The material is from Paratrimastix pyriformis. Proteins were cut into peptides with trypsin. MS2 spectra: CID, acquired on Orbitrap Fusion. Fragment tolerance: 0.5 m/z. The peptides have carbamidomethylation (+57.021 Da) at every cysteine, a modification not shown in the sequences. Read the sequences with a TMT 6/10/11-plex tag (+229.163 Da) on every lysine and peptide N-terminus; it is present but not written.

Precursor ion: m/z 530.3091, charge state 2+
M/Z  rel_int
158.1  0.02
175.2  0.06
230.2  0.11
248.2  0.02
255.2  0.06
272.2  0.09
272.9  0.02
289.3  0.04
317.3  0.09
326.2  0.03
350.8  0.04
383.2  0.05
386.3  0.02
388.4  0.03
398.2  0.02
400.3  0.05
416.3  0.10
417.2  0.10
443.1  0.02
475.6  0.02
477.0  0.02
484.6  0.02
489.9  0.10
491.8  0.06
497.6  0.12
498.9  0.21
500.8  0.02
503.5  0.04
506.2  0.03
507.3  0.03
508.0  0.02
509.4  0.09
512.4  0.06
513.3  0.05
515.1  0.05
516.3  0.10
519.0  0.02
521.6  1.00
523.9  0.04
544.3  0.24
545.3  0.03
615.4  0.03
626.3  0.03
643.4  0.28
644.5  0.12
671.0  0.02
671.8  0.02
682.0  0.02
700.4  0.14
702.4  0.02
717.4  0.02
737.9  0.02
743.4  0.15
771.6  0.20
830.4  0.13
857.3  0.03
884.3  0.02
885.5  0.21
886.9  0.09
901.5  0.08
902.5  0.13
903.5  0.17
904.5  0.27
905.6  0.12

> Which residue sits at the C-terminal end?
The residue is arginine (R).

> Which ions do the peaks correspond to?
- y1 +R, 175.2
- y4 +GAN, 417.2
- y7 +VQV, 743.4
- b1 +S, 317.3
- b2 +V, 416.3
- b3 +Q, 544.3
- b4 +V, 643.4
- b5 +G, 700.4
- b6 +A, 771.6
- b7 +N, 885.5
- y2-NH3, 272.2
- y4-NH3, 400.3
- a2, 388.4
- a4, 615.4
- y5 or a3, 516.3
- precursor-H2O^2+, 521.6
- b3 iso1, 545.3

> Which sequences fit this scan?
1) SVQVGANR - 99%